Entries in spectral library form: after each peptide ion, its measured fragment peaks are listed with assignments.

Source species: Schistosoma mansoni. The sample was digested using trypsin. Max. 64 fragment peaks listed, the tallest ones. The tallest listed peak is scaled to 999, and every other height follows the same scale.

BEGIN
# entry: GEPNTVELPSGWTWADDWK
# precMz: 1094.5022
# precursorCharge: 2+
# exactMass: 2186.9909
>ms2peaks
159.092/24 imm W
167.081/15
173.129/22
175.120/29
176.550/14
184.108/14 int PN-CO
187.071/16 b(2)
192.291/15
197.566/15
200.253/17
204.087/35
212.103/151 int PN
227.103/17 int EP
240.518/17
274.188/75
285.155/19
295.140/149 int PNT-H2O
298.934/17
311.125/18
313.151/104 int PNT
333.193/62 y(2)
393.535/19
394.210/91
395.345/94
395.376/30
411.492/21
412.221/41 int PNTV
425.217/29
448.221/49 y(3)
465.114/24
477.350/23
488.179/28 int WADD
528.269/20
530.998/22
541.262/104 int PNTVE
580.275/33 b(6)-H2O
598.282/25 b(6)
617.308/23
634.284/75 y(5)
636.337/40
706.386/45
712.333/27
820.362/123 y(6)
921.413/112 y(7)
1016.407/176
1061.295/33
1165.498/34
1330.581/62 y(11)-H2O
1348.595/999 y(11)
1460.698/45
1461.676/129 y(12)
1472.586/39
1581.261/93
1581.504/329
1590.735/61 y(13)
1591.724/72
1690.804/47
1850.880/51
END
Certainty: 99%

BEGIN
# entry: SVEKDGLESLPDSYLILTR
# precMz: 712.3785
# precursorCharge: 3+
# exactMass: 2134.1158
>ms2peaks
147.121/22
159.113/172 a(2)
175.119/114 y(1)
181.097/17
183.114/20 int SL-H2O
185.092/60 int PD-CO
187.108/63 b(2)
187.144/63
197.129/19
198.836/115
199.181/255 int LI-CO
200.139/26
201.123/29 int SL
213.087/60 int PD
227.175/180 int LI
244.093/21
248.070/23
258.145/25 int EK
276.167/33 y(2)
286.141/24 int DGL
300.118/51 int PDS
311.918/17
343.144/27
361.156/20
389.251/107 y(3)
400.219/24
400.245/30
400.274/29
417.176/22
464.214/19
489.279/63
491.088/17
502.335/102 y(4)
539.800/20
559.270/22 b(5)
576.267/26 int PDSYL
588.346/32
613.099/20
615.420/118 y(5)
628.310/27
670.866/20
675.389/22
720.708/21
729.379/20 b(7)
741.343/27
778.485/25 y(6)
844.466/50
865.514/306 y(7)
927.441/39 b(9)-H2O
945.444/59
957.549/89
980.543/248 y(8)
982.453/33
1060.555/32
1068.546/55
1077.595/999 y(9)
1086.583/37
1126.768/29
1223.656/29
1449.732/128
1600.769/25
1600.967/56
1601.196/61
4800.574/75
END
Certainty: 99%